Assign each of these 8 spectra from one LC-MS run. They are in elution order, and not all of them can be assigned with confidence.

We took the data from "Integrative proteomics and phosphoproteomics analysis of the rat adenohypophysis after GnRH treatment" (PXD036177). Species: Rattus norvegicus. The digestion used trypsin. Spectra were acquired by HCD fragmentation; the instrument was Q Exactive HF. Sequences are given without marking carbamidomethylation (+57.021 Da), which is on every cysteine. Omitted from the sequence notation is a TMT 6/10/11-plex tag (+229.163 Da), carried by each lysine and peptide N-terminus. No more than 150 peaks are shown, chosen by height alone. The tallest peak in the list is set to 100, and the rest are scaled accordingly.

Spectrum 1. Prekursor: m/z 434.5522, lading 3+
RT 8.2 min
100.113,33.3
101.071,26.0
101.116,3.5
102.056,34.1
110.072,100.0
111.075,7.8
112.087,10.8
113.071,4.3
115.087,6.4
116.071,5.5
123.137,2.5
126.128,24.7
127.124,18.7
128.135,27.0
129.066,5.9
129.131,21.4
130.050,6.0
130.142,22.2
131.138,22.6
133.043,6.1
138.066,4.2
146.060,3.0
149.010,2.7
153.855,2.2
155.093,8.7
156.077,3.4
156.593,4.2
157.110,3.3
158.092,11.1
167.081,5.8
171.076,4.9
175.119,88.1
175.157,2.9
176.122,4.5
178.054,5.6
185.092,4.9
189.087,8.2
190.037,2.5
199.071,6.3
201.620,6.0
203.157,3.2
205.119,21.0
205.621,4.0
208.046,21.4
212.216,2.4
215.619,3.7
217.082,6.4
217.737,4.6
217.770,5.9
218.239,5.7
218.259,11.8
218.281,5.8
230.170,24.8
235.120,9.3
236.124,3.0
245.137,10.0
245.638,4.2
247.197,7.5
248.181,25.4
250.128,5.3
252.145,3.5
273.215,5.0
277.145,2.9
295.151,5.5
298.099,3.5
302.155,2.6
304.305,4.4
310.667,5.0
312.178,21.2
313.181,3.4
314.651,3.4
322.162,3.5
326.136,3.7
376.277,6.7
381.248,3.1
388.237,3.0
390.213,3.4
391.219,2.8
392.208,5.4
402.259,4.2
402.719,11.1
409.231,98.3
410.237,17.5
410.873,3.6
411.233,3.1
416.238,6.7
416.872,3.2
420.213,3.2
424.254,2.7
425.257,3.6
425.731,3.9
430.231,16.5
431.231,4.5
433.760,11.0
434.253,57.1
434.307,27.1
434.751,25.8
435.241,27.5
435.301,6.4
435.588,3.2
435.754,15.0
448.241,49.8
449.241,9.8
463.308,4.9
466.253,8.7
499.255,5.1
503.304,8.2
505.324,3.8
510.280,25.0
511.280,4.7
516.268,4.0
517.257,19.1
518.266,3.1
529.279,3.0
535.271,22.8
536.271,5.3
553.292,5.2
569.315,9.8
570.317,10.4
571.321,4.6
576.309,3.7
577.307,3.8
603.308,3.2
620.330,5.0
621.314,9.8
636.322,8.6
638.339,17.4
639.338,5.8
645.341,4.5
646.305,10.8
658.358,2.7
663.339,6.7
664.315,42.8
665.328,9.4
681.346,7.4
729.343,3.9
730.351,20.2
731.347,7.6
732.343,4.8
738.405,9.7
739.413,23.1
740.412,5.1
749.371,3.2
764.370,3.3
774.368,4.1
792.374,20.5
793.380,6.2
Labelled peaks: 175.119 y1; 312.178 y2; 156.593 y2++; 409.231 y3; 205.119 y3++; 510.280 y4; 638.339 y5; 448.241 b1; 535.271 b2; 664.315 b3; 792.374 b4; 157.110 y1-H2O; 158.092 y1-NH3; 295.151 y2-NH3; 391.219 y3-H2O; 392.208 y3-NH3; 620.330 y5-H2O; 621.314 y5-NH3; 310.667 y5-H2O++; 749.371 y6-H2O; 517.257 b2-H2O; 646.305 b3-H2O; 774.368 b4-H2O; 636.322 a3; 189.087 int SE-CO; 199.071 int SE-H2O; 217.082 int SE; 235.120 int PH; 101.071 immonium Q; 102.056 immonium E; 110.072 immonium H; 112.087 immonium R-NH3; 230.170 intact tag; 126.128 reporter ion; 127.124 reporter ion; 128.135 reporter ion; 129.131 reporter ion; 130.142 reporter ion; 131.138 reporter ion; 111.075 immonium H M+1; 176.122 y1 M+1; 205.621 y3++ M+1; 236.124 int PH M+1; 313.181 y2 M+1; 410.237 y3 M+1; 449.241 b1 M+1; 511.280 y4 M+1; 536.271 b2 M+1; 639.338 y5 M+1; 793.380 b4 M+1
Peptide call: W[Dioxidation]SEQTPHR
Estimated probability: 90%

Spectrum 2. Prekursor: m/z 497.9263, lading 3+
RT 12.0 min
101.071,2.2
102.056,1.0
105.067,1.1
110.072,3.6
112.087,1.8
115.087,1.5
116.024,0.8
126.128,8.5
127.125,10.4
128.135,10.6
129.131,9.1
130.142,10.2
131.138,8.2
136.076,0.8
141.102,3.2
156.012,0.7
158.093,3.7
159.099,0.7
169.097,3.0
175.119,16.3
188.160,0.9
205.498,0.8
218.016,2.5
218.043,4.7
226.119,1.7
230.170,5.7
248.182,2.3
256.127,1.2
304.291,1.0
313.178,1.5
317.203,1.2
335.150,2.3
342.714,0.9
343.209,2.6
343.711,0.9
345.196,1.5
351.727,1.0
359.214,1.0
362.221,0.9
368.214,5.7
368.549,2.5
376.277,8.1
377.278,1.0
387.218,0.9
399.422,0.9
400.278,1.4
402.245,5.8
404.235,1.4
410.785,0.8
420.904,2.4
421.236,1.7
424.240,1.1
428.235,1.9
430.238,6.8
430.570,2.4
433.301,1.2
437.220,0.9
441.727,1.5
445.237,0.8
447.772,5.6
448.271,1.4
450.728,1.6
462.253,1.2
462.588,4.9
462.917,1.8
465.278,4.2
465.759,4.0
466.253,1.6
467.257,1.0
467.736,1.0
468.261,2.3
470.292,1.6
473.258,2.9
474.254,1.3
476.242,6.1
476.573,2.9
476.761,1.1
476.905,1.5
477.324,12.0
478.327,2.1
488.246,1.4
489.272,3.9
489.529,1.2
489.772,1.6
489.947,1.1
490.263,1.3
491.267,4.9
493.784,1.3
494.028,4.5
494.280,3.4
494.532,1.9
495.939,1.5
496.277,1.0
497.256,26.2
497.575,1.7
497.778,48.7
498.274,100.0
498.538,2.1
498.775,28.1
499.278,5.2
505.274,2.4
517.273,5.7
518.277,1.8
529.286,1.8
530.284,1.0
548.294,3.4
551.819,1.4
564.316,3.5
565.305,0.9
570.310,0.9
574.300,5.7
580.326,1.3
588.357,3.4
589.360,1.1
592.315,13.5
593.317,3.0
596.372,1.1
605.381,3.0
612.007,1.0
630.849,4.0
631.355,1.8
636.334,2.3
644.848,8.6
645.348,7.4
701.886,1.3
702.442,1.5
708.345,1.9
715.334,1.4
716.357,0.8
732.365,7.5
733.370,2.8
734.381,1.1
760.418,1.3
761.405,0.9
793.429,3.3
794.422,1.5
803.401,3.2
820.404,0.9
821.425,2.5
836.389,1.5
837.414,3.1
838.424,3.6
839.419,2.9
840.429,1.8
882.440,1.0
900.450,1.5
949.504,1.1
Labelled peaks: 175.119 y1; 402.245 y3; 517.273 y4; 732.365 y6; 803.401 y7; 900.450 y8; 450.728 y8++; 317.203 b1; 404.235 b2; 491.267 b3; 592.315 b4; 158.093 y1-NH3; 715.334 y6-NH3; 882.440 y8-H2O; 441.727 y8-H2O++; 473.258 b3-H2O; 574.300 b4-H2O; 564.316 a4; 256.127 int PAS; 101.071 immonium Q; 112.087 immonium R-NH3; 230.170 intact tag; 126.128 reporter ion; 127.125 reporter ion; 128.135 reporter ion; 129.131 reporter ion; 130.142 reporter ion; 131.138 reporter ion; 518.277 y4 M+1; 593.317 b4 M+1; 733.370 y6 M+1
Peptide call: SSSTPASQN[Deamidated]NLR
Estimated probability: 98%

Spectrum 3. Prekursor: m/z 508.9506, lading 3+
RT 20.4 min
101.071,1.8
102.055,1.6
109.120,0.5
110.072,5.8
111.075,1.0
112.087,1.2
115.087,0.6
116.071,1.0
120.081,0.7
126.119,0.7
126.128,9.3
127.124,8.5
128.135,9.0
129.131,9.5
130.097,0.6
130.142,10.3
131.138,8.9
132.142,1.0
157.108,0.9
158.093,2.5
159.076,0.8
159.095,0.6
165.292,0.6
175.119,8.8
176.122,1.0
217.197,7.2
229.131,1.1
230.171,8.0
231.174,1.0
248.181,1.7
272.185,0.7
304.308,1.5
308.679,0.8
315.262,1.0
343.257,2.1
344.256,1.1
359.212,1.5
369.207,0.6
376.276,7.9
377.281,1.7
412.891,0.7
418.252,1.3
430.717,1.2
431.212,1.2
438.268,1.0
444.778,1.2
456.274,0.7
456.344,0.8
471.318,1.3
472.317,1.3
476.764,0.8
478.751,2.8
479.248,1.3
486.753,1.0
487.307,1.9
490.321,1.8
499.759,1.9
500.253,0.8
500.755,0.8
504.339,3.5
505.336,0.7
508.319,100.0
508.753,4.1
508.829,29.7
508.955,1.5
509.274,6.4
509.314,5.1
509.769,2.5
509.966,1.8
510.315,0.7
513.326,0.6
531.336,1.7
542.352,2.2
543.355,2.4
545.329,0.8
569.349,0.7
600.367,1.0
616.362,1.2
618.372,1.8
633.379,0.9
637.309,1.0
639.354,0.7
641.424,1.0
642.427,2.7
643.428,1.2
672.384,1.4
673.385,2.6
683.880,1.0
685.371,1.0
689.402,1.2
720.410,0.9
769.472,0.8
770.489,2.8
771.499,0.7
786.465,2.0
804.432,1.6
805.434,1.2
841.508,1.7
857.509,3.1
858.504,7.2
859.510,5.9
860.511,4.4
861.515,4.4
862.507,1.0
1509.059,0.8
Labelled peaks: 376.276 y1; 504.339 y2; 633.379 y3; 720.410 y4; 418.252 b2; 531.336 b3; 618.372 b4; 689.402 b5; 804.432 b6; 487.307 y2-NH3; 308.679 y3-NH3++; 513.326 b3-H2O; 101.071 immonium Q; 102.055 immonium E; 230.171 intact tag; 126.119 reporter ion; 126.128 reporter ion; 127.124 reporter ion; 128.135 reporter ion; 129.131 reporter ion; 130.142 reporter ion; 131.138 reporter ion; 132.142 reporter ion M+1; 231.174 intact tag M+1; 377.281 y1 M+1; 805.434 b6 M+1
Peptide call: TSLSADSEQK isolated at M+1
Estimated probability: 99%

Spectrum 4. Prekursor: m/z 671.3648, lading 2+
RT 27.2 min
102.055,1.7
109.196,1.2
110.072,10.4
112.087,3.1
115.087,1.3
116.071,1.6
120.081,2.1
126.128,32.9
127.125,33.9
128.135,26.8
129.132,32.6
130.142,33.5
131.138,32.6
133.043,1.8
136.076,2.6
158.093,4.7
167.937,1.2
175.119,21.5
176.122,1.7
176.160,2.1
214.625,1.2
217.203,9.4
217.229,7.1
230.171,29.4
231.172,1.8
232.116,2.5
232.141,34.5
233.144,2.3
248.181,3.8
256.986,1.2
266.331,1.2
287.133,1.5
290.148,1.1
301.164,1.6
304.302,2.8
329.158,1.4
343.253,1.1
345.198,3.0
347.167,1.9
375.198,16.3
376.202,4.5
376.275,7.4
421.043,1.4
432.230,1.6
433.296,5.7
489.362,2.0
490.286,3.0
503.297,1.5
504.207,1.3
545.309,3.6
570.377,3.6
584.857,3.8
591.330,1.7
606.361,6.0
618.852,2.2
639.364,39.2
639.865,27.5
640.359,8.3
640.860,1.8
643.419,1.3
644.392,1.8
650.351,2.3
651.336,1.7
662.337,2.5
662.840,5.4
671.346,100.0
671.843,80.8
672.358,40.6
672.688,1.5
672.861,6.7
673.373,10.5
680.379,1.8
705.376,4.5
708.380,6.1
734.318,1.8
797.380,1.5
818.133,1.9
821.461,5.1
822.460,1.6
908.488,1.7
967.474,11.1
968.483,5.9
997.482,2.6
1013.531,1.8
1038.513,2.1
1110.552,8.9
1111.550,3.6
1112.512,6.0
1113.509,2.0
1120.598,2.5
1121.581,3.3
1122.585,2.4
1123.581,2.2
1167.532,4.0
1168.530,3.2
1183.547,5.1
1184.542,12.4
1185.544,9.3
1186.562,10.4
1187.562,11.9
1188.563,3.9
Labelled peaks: 175.119 y1; 232.141 y2; 347.167 y3; 797.380 y7; 345.198 b1; 432.230 b2; 545.309 b3; 708.380 b4; 821.461 b5; 908.488 b6; 1110.552 b8; 158.093 y1-NH3; 329.158 y3-H2O; 504.207 y5-NH3; 680.379 a4; 662.337 precursor-H2O++; 662.840 precursor-NH3++; 671.346 precursor++; 112.087 immonium R-NH3; 136.076 immonium Y; 230.171 intact tag; 126.128 reporter ion; 127.125 reporter ion; 128.135 reporter ion; 129.132 reporter ion; 130.142 reporter ion; 131.138 reporter ion; 176.122 y1 M+1; 231.172 intact tag M+1; 233.144 y2 M+1; 671.843 precursor++ M+1; 822.460 b5 M+1; 1111.550 b8 M+1
Peptide call: DSLYISSN[Deamidated]GR
Estimated probability: 90%

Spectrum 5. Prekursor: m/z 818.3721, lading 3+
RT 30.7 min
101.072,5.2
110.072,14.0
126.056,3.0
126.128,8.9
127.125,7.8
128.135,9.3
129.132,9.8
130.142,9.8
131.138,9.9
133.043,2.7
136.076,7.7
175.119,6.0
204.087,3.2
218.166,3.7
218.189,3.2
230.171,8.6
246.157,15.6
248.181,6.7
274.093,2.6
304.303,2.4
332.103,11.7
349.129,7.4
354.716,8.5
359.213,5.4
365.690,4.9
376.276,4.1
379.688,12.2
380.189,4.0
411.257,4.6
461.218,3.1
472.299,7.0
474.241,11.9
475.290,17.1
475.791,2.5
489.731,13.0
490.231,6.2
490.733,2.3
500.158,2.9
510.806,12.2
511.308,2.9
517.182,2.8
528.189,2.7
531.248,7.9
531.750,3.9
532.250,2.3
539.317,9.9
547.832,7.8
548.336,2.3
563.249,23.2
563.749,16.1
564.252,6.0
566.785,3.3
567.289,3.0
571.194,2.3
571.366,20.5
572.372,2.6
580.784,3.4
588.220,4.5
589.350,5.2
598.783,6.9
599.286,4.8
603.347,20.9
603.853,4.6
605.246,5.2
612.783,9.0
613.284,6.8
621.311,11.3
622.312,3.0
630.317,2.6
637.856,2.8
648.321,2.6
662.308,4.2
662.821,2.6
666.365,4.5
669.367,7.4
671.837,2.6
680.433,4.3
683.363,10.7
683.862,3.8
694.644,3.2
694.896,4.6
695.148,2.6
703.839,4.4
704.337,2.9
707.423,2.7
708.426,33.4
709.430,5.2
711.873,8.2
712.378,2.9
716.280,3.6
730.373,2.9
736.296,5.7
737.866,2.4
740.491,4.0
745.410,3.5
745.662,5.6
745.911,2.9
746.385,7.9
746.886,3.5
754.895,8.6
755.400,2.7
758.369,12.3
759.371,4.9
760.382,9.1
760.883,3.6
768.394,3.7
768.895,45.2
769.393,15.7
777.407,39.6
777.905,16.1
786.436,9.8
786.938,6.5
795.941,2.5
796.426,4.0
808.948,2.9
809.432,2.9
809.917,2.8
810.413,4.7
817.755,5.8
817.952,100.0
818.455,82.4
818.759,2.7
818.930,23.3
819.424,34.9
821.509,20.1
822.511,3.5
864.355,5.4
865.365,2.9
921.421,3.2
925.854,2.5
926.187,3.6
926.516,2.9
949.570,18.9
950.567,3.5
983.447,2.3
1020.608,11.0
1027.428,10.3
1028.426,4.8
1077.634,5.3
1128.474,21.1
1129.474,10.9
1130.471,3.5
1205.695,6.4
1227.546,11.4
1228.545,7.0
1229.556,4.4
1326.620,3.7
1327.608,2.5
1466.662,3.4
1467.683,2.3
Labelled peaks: 175.119 y1; 246.157 y2; 1027.428 y8; 1128.474 y9; 1227.546 y10; 1326.620 y11; 359.213 b1; 474.241 b2; 621.311 b3; 758.369 b4; 379.688 b4++; 461.218 b5++; 489.731 b6++; 563.249 b7++; 612.783 b8++; 703.839 b10-H2O++; 730.373 a4; 101.072 immonium Q; 110.072 immonium H; 133.043 immonium C(cam); 136.076 immonium Y; 230.171 intact tag; 126.128 reporter ion; 127.125 reporter ion; 128.135 reporter ion; 129.132 reporter ion; 130.142 reporter ion; 131.138 reporter ion; 380.189 b4++ M+1; 490.231 b6++ M+1; 490.733 b6++ M+2; 563.749 b7++ M+1; 564.252 b7++ M+2; 613.284 b8++ M+1; 622.312 b3 M+1; 704.337 b10-H2O++ M+1; 759.371 b4 M+1; 1028.426 y8 M+1; 1129.474 y9 M+1; 1130.471 y9 M+2; 1228.545 y10 M+1; 1229.556 y10 M+2
Peptide call: EDFHYGM[Oxidation]VVTYQCNTDAR isolated at M+2
Estimated probability: 99%

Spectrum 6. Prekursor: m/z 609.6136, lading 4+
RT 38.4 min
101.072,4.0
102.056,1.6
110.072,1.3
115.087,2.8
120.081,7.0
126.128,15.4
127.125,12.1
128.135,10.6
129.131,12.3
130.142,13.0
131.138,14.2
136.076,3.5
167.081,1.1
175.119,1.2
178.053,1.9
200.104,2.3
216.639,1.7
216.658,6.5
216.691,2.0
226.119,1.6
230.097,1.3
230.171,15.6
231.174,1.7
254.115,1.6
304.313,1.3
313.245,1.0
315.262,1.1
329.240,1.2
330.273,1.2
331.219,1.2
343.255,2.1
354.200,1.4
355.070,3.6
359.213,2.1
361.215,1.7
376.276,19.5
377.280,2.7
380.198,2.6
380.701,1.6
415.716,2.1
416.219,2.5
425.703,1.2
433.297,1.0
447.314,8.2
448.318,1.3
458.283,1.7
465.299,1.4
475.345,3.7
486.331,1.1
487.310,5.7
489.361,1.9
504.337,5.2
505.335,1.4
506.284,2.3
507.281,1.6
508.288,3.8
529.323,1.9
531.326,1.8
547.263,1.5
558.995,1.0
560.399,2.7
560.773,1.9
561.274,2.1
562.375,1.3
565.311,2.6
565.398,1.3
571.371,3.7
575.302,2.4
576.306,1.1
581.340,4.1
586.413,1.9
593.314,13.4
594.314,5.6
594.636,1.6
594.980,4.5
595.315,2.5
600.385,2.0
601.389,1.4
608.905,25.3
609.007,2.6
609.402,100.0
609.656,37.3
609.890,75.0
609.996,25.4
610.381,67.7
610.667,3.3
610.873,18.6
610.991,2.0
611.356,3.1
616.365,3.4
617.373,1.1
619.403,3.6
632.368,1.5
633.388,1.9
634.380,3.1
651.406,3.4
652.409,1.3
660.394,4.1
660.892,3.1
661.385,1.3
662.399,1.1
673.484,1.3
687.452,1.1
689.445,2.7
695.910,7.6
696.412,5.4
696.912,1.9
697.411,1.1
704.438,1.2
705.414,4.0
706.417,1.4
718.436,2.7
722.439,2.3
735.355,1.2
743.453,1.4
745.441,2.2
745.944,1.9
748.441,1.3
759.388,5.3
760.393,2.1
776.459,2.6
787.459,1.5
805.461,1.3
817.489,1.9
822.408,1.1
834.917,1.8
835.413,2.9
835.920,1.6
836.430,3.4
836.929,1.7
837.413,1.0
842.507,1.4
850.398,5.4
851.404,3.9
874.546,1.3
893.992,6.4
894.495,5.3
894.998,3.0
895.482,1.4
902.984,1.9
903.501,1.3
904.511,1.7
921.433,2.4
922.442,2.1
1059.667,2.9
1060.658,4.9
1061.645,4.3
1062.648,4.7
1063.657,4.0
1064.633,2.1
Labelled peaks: 376.276 y1; 447.314 y2; 560.399 y3; 689.445 y4; 817.489 y6; 465.299 b4++; 529.323 b5++; 660.394 b7++; 695.910 b8++; 745.441 b9++; 743.453 y5-NH3; 101.072 immonium Q; 102.056 immonium E; 136.076 immonium Y; 230.171 intact tag; 126.128 reporter ion; 127.125 reporter ion; 128.135 reporter ion; 129.131 reporter ion; 130.142 reporter ion; 131.138 reporter ion; 231.174 intact tag M+1; 377.280 y1 M+1; 448.318 y2 M+1; 660.892 b7++ M+1; 696.412 b8++ M+1; 696.912 b8++ M+2; 697.411 b8++ M+3; 745.944 b9++ M+1
Peptide call: KINDQYVAVQGAELAK isolated at M+1
Estimated probability: 98%

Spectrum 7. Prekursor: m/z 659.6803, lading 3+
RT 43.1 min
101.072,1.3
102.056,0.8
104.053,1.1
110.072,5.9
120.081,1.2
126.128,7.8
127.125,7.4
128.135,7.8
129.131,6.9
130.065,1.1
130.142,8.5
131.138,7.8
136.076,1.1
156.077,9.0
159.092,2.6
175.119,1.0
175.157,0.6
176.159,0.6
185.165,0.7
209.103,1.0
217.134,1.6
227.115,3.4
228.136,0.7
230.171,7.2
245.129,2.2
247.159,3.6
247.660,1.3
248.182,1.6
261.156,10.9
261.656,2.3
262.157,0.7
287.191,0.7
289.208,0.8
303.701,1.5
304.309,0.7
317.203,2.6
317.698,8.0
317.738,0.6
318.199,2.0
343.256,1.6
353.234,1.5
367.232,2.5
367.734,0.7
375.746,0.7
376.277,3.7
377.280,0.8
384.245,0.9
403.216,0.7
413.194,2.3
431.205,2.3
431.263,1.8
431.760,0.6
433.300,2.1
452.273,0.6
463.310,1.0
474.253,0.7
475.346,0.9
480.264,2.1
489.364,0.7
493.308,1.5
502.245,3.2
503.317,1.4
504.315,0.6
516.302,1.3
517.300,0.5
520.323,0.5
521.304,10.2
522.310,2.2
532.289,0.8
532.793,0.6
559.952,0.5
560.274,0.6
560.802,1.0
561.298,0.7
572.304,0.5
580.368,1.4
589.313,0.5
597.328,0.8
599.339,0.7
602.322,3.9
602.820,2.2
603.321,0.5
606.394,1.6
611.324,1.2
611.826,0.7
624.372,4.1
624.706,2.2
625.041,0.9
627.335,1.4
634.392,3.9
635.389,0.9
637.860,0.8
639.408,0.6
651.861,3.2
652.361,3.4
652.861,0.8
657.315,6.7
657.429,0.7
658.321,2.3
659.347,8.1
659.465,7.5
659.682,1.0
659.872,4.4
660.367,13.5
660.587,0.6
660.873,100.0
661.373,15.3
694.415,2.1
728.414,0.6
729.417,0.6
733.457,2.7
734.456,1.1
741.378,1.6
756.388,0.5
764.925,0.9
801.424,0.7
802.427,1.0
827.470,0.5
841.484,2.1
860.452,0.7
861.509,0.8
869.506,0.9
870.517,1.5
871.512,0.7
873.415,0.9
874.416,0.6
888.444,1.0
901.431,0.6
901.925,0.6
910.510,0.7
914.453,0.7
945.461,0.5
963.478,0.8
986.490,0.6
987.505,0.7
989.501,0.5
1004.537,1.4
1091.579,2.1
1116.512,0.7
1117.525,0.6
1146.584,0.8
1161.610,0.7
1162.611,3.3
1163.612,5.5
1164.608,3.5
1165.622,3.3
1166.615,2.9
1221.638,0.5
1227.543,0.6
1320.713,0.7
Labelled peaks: 156.077 y1; 227.115 y2; 413.194 y3; 657.315 y5; 756.388 y6; 914.453 y8; 1116.512 y10; 287.191 b1; 384.245 b2; 521.304 b3; 261.156 b3++; 634.392 b4; 317.698 b4++; 733.457 b5; 367.232 b5++; 861.509 b6; 431.263 b6++; 532.289 b8++; 560.802 b9++; 1221.638 b10; 611.324 b10++; 1320.713 b11; 209.103 y2-H2O; 1227.543 y11-NH3; 602.322 b10-H2O++; 651.861 b11-H2O++; 493.308 a3; 606.394 a4; 659.682 precursor+++; 217.134 int PF-CO; 228.136 int VQ; 245.129 int PF; 502.245 int PFWA; 101.072 immonium Q; 110.072 immonium H; 120.081 immonium F; 159.092 immonium W; 230.171 intact tag; 126.128 reporter ion; 127.125 reporter ion; 128.135 reporter ion; 129.131 reporter ion; 130.142 reporter ion; 131.138 reporter ion; 261.656 b3++ M+1; 262.157 b3++ M+2; 318.199 b4++ M+1; 367.734 b5++ M+1; 522.310 b3 M+1; 532.793 b8++ M+1; 561.298 b9++ M+1; 602.820 b10-H2O++ M+1; 603.321 b10-H2O++ M+2; 611.826 b10++ M+1; 652.361 b11-H2O++ M+1; 652.861 b11-H2O++ M+2; 658.321 y5 M+1; 734.456 b5 M+1; 1117.525 y10 M+1
Peptide call: GPHLVQSDGTVPFWAH
Estimated probability: 99%

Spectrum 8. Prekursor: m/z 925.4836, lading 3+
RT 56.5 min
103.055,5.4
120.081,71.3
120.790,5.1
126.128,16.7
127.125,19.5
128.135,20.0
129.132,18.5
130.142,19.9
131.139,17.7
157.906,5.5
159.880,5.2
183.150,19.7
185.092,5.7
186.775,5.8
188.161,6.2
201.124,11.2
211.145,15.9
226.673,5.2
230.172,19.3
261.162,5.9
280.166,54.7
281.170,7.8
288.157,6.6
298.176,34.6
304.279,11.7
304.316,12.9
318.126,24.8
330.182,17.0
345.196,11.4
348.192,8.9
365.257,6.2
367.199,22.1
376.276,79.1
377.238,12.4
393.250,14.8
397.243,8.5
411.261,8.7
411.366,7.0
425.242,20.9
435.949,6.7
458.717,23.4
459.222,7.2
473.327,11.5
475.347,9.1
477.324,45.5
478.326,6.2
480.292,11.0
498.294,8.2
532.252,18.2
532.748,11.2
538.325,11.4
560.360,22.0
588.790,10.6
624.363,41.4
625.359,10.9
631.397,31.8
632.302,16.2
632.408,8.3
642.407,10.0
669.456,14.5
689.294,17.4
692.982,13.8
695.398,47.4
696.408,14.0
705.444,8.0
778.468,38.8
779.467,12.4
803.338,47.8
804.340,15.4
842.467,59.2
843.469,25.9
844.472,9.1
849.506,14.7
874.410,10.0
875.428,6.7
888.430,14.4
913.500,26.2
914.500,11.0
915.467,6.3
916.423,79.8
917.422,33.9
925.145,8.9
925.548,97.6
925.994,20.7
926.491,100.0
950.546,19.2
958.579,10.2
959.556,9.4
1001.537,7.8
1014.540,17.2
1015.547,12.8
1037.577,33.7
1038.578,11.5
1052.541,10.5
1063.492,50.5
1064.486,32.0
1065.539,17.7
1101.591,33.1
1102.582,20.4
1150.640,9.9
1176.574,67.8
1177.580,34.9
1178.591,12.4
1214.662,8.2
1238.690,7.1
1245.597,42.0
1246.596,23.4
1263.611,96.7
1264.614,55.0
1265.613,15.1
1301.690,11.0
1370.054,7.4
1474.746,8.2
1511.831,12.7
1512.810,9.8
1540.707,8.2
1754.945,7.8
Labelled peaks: 376.276 y1; 477.324 y2; 624.363 y3; 695.398 y4; 842.467 y5; 913.500 y6; 1014.540 y7; 1101.591 y8; 1214.662 y9; 1301.690 y10; 1511.831 y12; 345.196 b1; 689.294 b4; 803.338 b5; 916.423 b6; 1063.492 b7; 1176.574 b8; 1263.611 b9; 560.360 y3-CH4SO; 631.397 y4-CH4SO; 778.468 y5-CH4SO; 849.506 y6-CH4SO; 950.546 y7-CH4SO; 1245.597 b9-H2O; 888.430 a6; 183.150 int PL-CO; 185.092 int SP; 201.124 int LS; 211.145 int PL; 261.162 int IF; 280.166 int LSP-H2O; 288.157 int SIS; 298.176 int LSP; 330.182 int FLS-H2O; 348.192 int FLS; 411.261 int LSPL; 498.294 int PLSIS; 120.081 immonium F; 230.172 intact tag; 126.128 reporter ion; 127.125 reporter ion; 128.135 reporter ion; 129.132 reporter ion; 130.142 reporter ion; 131.139 reporter ion; 281.170 int LSP-H2O M+1; 478.326 y2 M+1; 779.467 y5-CH4SO M+1; 804.340 b5 M+1; 843.469 y5 M+1; 844.472 y5 M+2; 914.500 y6 M+1; 917.422 b6 M+1; 1015.547 y7 M+1; 1064.486 b7 M+1; 1177.580 b8 M+1; 1178.591 b8 M+2; 1246.596 b9-H2O M+1; 1264.614 b9 M+1; 1265.613 b9 M+2
Peptide call: N[Deamidated]DNDNIFLSPLSISTAFAM[Oxidation]TK
Estimated probability: 80%
Alternative assignments: NDN[Deamidated]DNIFLSPLSISTAFAM[Oxidation]TK (confidence 15%)